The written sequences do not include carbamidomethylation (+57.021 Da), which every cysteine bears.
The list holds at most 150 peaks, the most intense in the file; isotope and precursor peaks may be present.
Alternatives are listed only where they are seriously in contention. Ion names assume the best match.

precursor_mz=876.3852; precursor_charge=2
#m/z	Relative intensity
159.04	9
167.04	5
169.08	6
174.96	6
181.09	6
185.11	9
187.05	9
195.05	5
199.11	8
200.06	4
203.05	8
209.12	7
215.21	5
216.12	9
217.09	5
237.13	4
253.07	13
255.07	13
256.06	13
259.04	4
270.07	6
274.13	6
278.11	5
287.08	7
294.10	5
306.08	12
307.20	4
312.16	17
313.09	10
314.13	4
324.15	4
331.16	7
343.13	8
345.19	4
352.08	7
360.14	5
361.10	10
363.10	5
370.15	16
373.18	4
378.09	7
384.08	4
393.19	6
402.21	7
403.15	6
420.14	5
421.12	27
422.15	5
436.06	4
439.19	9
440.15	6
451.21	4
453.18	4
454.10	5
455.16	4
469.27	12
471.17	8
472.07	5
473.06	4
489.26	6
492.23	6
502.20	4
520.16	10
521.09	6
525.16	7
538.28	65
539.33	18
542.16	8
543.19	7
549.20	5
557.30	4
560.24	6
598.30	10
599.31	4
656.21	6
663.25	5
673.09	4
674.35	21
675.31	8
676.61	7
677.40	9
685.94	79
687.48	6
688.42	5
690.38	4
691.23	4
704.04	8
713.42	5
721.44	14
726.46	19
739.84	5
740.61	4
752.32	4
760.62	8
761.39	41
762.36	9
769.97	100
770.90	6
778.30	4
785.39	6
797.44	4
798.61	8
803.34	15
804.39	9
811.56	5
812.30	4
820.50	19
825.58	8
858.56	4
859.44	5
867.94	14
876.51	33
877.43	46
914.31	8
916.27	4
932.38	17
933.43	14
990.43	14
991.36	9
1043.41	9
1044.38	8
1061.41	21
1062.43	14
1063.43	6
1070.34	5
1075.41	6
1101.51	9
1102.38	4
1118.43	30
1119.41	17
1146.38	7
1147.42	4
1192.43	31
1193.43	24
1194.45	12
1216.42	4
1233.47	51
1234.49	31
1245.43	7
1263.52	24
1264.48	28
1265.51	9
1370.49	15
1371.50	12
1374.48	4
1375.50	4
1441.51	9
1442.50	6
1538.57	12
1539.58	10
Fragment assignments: y2+ +HV = 255.07; y3+ +G = 312.16; y5+ +PE = 538.28; y6+ +K(+8.01) = 674.35; y7+ +E = 803.34; y8+ +E = 932.38; y9+ +E = 1061.41; y10+ +M = 1192.43; y11+ +A = 1263.52; b2+ +GT = 159.04; b3+ +D = 274.13; b4+ +S = 361.10; b5+ +Q = 489.26; b6+ +A = 560.24; b7+ +M = 691.23; y2-H2O+ = 237.13; y3-H2O+ = 294.10; y5-H2O+ = 520.16; y7-H2O+ = 785.39; y8-H2O+ = 914.31; y9-H2O+ = 1043.41; y11-H2O+ = 1245.43; b4-H2O+ = 343.13; b5-H2O+ = 471.17; b6-H2O+ = 542.16; a7+ = 663.25; y5+ M+1 = 539.33; y6+ M+1 = 675.31; y7+ M+1 = 804.39; y9+ M+1 = 1062.43; y10+ M+1 = 1193.43
Potential peptides:
  GTDSQAMEEEK(+8.01)PEGHV (99%)
PTMs: a heavy SILAC label on K11 | Mass error: -0.1 ppm | Cleavages seen: 12 of 15 | Protein match: Peptidyl-prolyl cis-trans isomerase FKBP5 (FKBP5, Q13451) | Protein's organism: Homo sapiens | Precursor neutral mass: 1750.756 Da | Order not shown by the fragments: G1-T2, P12-E13, H15-V16

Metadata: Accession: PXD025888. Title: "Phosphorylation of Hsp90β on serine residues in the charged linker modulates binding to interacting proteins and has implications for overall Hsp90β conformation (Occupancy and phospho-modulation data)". The sample was obtained from Homo sapiens. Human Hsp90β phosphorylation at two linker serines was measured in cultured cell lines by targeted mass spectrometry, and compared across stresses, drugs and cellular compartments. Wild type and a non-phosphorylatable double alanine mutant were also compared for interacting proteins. Analysis was carried out on Orbitrap Fusion. The fragment scans are low resolution (about ±0.5 m/z).